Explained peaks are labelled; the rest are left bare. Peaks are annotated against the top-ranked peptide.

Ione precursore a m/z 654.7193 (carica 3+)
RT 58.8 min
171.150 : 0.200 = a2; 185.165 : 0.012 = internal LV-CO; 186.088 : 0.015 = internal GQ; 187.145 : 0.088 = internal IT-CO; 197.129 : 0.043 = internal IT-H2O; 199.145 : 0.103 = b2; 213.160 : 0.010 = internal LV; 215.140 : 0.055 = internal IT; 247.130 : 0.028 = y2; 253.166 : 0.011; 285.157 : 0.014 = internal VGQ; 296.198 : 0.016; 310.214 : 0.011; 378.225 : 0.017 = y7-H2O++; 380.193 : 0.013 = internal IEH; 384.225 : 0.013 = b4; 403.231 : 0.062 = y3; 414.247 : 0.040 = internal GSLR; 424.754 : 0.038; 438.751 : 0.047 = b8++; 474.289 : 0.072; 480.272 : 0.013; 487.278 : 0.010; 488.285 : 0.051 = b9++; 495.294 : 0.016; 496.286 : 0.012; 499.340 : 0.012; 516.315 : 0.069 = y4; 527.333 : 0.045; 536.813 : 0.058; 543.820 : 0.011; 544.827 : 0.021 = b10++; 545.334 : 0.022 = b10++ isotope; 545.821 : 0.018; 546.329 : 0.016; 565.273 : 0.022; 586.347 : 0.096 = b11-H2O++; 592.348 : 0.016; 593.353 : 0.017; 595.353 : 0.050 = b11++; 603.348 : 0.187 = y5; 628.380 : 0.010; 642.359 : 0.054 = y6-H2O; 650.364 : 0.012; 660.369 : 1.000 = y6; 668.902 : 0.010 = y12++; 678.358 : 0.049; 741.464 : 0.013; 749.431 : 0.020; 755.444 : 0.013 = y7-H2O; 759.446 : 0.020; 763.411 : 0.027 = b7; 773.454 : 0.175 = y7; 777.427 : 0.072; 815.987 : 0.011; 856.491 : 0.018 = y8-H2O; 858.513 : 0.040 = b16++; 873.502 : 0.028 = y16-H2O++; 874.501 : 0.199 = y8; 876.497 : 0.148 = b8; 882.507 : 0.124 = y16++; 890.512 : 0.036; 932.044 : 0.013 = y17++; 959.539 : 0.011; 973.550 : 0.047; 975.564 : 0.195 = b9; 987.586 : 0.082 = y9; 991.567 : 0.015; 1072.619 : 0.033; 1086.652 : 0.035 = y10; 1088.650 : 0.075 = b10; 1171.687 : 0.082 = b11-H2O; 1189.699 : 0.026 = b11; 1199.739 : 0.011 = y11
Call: VVGQIEHLVITLGSLRLD - 99%
PTMs: none | Formula: C88H152N24O26 | Error: +2.6 ppm | Matched intensity: 83% | Backbone bonds with an ion: 14 of 17 | Source protein: Nuclear receptor-interacting protein 3 (NRIP3, Q9NQ35) | Protein positions: 164-181 | Species: Homo sapiens | Stretches of unproven order: G3-Q4, I5-E6, L17-D18

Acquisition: Species: Homo sapiens. Fragmentation was carried out by HCD.